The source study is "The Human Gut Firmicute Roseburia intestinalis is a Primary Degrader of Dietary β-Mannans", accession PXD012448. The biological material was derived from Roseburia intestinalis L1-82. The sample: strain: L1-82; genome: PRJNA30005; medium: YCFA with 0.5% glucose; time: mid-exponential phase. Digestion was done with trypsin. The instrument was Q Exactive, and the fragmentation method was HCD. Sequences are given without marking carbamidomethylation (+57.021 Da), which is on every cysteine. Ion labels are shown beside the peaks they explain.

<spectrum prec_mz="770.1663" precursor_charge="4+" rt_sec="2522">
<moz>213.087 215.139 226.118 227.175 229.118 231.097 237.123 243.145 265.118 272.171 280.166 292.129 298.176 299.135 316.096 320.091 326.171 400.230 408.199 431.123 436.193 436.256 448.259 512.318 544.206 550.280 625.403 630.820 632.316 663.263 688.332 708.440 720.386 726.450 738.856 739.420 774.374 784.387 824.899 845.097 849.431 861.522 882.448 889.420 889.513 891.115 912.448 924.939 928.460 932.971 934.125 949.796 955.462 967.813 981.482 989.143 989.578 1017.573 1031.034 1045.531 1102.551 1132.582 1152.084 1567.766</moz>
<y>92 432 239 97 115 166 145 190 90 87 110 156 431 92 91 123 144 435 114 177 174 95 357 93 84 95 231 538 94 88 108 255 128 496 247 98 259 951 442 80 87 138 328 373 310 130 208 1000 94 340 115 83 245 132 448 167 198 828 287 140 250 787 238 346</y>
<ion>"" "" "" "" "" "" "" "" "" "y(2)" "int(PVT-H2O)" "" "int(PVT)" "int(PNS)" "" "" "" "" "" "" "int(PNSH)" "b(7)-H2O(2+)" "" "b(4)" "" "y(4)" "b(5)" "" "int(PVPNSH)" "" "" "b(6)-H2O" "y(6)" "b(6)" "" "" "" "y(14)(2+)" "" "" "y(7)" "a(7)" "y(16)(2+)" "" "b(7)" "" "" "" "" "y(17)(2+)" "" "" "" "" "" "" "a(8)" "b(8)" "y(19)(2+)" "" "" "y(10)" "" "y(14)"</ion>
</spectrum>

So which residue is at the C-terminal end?
R, arginine.

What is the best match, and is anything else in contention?
IREILTYQPVTPVPNSHPSVEGIFMPR, confident, 99%